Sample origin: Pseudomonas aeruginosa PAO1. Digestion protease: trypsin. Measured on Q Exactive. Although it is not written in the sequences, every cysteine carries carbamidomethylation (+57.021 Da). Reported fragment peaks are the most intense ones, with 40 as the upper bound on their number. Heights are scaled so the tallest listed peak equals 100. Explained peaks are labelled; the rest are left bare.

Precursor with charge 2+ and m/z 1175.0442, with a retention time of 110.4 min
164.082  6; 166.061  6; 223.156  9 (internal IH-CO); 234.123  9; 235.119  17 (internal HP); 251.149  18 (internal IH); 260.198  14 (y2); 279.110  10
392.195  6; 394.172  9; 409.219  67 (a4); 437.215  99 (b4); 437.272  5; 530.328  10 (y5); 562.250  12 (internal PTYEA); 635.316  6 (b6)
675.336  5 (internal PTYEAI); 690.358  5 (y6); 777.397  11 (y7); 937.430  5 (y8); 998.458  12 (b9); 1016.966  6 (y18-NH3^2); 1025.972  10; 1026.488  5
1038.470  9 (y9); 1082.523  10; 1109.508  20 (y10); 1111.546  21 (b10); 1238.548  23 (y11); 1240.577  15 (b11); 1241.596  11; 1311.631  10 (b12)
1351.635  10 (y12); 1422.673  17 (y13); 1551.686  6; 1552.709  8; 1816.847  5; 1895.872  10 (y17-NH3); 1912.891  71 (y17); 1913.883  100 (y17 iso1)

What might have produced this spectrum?
ADIHPTYEAIEATCSCGNVIK - 99%